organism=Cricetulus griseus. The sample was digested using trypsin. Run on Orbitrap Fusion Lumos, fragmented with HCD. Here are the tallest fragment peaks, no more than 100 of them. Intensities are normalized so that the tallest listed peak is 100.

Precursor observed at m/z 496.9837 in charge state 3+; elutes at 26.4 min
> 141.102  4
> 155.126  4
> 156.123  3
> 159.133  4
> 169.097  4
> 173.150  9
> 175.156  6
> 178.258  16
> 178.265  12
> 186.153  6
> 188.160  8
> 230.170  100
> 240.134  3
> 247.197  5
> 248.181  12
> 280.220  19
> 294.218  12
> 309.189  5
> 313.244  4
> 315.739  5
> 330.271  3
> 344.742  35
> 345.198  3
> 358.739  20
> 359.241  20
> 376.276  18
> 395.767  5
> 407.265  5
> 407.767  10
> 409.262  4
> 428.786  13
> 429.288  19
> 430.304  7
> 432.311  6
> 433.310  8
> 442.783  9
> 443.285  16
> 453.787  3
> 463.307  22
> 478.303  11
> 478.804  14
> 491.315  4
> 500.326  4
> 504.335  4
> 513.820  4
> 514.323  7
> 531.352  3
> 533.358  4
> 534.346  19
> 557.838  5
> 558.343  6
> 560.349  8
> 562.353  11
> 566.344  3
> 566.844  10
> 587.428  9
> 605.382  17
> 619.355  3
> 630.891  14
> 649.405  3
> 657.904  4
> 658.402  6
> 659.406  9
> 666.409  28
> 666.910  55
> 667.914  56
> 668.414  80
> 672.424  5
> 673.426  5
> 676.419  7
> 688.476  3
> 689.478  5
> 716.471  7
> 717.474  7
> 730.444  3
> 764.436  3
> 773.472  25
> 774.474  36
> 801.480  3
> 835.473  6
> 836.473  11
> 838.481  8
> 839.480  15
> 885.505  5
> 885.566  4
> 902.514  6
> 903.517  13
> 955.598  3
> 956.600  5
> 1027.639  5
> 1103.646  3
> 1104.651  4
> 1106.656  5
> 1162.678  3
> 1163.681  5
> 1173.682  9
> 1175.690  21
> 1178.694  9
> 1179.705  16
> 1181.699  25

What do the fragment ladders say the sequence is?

From precursor m/z 496.9837 and charge 3+, the neutral mass comes to 1487.929 Da.

Beginning at water plus a proton (19.018), read the y ions from the C-terminus:
y1 376.276: +357.258 = K(+229.16)
y2 463.307: +87.031 = S
y3 534.346: +71.039 = A
y4 605.382: +71.036 = A
y5 676.419: +71.037 = A
y6 773.472: +97.053 = P
y7 902.514: +129.042 = E
Going from the last y ion to the whole peptide (MH+): 586.42 = K(+229.16) with the terminal +229.16

b fragments, read from the N-terminus, starting with one proton (1.007):
b1 587.428: +586.421 = K(+229.16) with the terminal +229.16
b2 716.471: +129.043 = E
b ion 955.598: +239.127 = a gap, not read here
Delta (MH+ - H2O - last b): 515.33 = a gap, not read here

[+229.1629]-K[+229.1629]EPAAASK[+229.1629] is the matched peptide, and its calculated mass is 1487.928 Da.

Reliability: near certain, 99%
Ions assigned:
- 230.170: intact tag
- 773.472: y6
- 463.307: y2
- 358.739: b2(2+)
- 534.346: y3
- 376.276: y1
- 605.382: y4
- 294.218: b1(2+)
- 478.303: b5(2+)
- 587.428: b1
- 442.783: b4(2+)
- 676.419: y5
- 716.471: b2
- 658.402: y5-H2O
- 902.514: y7
- 407.265: b3(2+)
- 513.820: b6(2+)
- 688.476: a2
- 955.598: b5